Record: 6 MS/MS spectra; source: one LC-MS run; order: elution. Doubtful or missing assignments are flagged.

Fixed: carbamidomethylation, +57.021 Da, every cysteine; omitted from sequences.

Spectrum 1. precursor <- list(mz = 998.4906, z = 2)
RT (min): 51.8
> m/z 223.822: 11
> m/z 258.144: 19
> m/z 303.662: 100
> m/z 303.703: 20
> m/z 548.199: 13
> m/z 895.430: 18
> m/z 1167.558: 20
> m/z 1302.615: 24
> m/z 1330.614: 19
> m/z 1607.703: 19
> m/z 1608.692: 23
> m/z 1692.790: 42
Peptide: FRNYSNLQSGYYNLQK selected as M+1, highly likely
Matched intensity: 36% | Organism: Streptococcus mutans
Explained peaks: y2-NH3 (258.144), b7 (895.430), b10 (1167.558), a11 (1302.615), b11 (1330.614), b13 (1607.703)

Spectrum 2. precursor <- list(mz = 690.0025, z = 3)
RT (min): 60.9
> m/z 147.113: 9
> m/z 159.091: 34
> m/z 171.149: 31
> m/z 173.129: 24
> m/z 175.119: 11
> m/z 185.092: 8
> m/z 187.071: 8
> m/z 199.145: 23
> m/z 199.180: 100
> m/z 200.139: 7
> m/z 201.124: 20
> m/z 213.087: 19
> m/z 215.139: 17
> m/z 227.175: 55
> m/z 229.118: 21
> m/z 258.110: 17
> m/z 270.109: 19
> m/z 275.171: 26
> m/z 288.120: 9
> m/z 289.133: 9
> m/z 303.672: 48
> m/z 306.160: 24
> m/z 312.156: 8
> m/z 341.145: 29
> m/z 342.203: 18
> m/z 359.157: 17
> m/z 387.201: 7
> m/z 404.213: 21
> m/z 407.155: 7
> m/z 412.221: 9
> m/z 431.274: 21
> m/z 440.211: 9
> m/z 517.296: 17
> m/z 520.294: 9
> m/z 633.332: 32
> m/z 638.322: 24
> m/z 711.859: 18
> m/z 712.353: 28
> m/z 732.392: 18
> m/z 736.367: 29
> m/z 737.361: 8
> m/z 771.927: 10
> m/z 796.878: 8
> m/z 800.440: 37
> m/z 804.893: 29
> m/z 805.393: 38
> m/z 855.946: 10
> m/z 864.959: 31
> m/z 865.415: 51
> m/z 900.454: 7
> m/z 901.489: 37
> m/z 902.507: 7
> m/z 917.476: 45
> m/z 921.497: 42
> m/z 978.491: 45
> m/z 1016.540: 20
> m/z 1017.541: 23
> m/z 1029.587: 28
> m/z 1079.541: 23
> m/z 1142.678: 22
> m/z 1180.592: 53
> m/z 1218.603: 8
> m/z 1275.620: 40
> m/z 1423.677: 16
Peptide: AGETVWFGSDVGQVSDRQK selected as M+2, almost certain
Matched intensity: 34% | Organism: Streptococcus mutans
Explained peaks: y1 (147.113), imm. W (159.091), b3 (258.110), internal GET-H2O (270.109), y2 (275.171), internal GET (288.120), b4-H2O (341.145), b4 (359.157), internal TVW (387.201), internal FGSD (407.155), y3 (431.274), b5-H2O (440.211), y5 (633.332), y12 2+ (638.322), y13 2+ (711.859), y6 (732.392), y14 2+ (804.893), y14 2+ 13C (805.393), y8-NH3 (900.454), y8 (917.476), y9 (1016.540), y9 13C (1017.541), y11 (1218.603), y12 (1275.620)

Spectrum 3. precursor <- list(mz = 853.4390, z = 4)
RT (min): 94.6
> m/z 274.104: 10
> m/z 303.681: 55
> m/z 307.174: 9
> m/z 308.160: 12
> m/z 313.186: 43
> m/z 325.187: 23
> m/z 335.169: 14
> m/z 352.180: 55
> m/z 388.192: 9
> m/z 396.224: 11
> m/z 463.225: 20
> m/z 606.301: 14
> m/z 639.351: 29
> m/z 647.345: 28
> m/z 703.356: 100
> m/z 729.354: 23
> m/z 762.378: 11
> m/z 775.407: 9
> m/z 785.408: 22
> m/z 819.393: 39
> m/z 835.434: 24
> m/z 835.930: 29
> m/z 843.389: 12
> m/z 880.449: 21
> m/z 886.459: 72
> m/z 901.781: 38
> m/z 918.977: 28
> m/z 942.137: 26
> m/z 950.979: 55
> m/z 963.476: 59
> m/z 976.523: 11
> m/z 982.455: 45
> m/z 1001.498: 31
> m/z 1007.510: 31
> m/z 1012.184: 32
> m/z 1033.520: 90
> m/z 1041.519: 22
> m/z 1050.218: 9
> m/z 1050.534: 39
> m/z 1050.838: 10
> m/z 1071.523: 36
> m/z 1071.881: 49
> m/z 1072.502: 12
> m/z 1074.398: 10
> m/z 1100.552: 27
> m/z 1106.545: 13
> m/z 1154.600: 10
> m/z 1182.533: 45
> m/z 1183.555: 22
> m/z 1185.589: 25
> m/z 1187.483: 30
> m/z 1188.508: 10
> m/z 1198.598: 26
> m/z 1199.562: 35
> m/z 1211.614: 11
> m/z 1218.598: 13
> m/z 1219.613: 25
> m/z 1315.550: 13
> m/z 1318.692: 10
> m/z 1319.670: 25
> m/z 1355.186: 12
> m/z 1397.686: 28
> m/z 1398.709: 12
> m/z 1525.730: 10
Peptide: VVNPLGQPVDGLGEIETTATRPVEAAAPGVM(ox)QR with a sodium ion in place of a proton (+21.982 Da); the site is not settled, about even
Explained peaks: b3 (313.186), internal NPL (325.187), y6 2+ (352.180), internal PLGQ (396.224), y5 (606.301), y6-CH4SO (639.351), y6 (703.356), y15 2+ (785.408), y16 2+ (835.930), y17 2+ (886.459), y26 3+ (901.781), y18-CH4SO 2+ (918.977), y18 2+ (950.979), y28 3+ (963.476), y19 2+ (1007.510), y30 3+ (1033.520), b10 (1041.519), y31 3+ (1071.523), y21 2+ (1100.552), y23 2+ (1185.589), b14 (1397.686)

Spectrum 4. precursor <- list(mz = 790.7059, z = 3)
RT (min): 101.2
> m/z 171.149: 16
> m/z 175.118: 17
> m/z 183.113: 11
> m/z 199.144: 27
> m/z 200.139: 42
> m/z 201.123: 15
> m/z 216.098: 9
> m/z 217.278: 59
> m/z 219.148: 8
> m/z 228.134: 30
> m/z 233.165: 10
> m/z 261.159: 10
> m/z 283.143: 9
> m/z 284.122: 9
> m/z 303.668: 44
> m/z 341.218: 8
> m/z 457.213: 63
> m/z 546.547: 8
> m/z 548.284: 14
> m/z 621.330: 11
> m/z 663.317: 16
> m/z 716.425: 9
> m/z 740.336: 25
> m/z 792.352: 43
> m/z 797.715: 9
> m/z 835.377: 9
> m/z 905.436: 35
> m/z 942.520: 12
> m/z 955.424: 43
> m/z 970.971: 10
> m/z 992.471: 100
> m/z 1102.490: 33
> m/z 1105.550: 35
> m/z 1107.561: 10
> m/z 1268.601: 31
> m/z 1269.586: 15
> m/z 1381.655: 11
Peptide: RQGDPGESQFYLSLEDELMR, almost certain
Precursor error: +0.0 ppm | Matched intensity: 58% | Organism: Streptococcus mutans | Cleavage: one end was not made by the enzyme
Explained peaks: y1 (175.118), internal LS-H2O (183.113), internal LS (201.123), internal SQ (216.098), internal PGE (284.122), b4 (457.213), y4 (548.284), y5 (663.317), b7 (740.336), y6 (792.352), y7 (905.436), b9 (955.424), y8 (992.471), b10 (1102.490), y9 (1105.550), y10 (1268.601)

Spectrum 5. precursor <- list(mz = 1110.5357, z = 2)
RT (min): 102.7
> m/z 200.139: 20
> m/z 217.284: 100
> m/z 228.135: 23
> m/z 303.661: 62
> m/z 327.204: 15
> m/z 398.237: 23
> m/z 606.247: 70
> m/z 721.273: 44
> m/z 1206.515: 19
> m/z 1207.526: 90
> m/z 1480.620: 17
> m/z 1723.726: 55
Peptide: QVVAVATACIPFLEN(deam)DDSNR, highly likely
Precursor error: +1.8 ppm | Matched intensity: 66% | Organism: Streptococcus mutans
Explained peaks: a2 (200.139), b2 (228.135), b3 (327.204), b4 (398.237), y5 (606.247), y6 (721.273), y10 (1207.526), y12 (1480.620), y15 (1723.726)

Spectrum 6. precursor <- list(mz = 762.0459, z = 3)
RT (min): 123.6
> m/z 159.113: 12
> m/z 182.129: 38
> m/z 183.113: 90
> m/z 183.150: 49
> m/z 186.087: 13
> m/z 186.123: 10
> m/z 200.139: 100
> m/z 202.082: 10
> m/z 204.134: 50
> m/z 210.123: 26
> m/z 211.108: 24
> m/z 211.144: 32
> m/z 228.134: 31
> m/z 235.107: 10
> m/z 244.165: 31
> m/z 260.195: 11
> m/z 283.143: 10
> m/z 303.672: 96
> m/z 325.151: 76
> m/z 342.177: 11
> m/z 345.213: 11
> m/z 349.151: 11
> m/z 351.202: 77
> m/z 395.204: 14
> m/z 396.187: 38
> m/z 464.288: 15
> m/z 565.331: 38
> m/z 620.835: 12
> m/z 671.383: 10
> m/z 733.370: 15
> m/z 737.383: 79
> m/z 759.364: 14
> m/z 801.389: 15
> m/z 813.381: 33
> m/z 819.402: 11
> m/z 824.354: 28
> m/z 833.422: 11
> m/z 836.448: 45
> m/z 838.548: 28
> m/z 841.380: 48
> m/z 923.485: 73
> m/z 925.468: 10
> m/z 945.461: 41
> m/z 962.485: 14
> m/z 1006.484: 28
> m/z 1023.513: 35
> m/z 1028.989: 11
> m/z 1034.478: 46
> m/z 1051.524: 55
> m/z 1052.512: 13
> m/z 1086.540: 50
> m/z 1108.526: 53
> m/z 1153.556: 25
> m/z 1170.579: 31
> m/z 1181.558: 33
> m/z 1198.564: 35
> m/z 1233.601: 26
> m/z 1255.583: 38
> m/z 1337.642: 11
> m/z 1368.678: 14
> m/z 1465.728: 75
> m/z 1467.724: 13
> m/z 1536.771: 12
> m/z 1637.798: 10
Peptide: none found

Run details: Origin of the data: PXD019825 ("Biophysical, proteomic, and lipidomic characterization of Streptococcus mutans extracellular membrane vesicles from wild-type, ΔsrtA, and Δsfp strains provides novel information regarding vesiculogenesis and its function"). The material is from Streptococcus mutans serotype C. Cleavage enzyme: trypsin. Spectrometer: Q Exactive HF.